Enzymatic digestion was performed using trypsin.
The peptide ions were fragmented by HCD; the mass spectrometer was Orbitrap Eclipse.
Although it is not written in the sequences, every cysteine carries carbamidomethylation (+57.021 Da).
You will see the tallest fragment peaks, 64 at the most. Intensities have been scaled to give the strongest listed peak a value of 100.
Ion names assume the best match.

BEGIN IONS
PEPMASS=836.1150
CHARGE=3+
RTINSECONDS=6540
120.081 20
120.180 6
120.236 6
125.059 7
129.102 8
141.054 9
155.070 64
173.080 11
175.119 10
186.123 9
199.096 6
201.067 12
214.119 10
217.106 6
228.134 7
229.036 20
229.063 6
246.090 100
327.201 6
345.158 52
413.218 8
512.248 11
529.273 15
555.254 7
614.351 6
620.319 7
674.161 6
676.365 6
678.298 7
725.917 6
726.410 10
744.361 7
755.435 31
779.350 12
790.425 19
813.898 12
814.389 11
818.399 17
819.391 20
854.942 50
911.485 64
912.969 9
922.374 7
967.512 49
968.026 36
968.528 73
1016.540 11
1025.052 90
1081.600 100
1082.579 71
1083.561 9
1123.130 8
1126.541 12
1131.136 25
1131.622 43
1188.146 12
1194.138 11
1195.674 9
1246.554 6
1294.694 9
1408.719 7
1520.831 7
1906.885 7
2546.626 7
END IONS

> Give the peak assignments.
175.119 -> y1 | 186.123 -> int NV-CO | 214.119 -> int NV | 228.134 -> int LN | 229.063 -> b2-NH3 | 246.090 -> b2 | 327.201 -> int NVL | 345.158 -> b3 | 512.248 -> y4-NH3 | 529.273 -> y4 | 555.254 -> b5-NH3 | 676.365 -> y11^2+ | 755.435 -> y6 | 790.425 -> y13^2+ | 854.942 -> y14^2+ | 911.485 -> y15^2+ | 967.512 -> y8 | 968.026 -> y16^2+ | 968.528 -> y16^2+ isotope | 1016.540 -> y17-NH3^2+ | 1025.052 -> y17^2+ | 1081.600 -> y18^2+ | 1131.136 -> y19^2+ | 1188.146 -> y20^2+

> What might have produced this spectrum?
MNVLNLLEEVLRDPDLLPQER
Confidence in the match: confident, 99%

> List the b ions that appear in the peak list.
b2 and b3.

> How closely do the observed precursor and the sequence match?
The m/z should be 836.1160 in theory, so the error is -1.2 ppm.

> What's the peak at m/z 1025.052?
Ion y17^2+ is the peak at m/z 1025.052: the last 17 residues (NLLEEVLRDPDLLPQER), charge 2+.

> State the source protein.
Ras-specific guanine nucleotide-releasing factor 2 (RASGRF2, O14827), residues 941 to 961.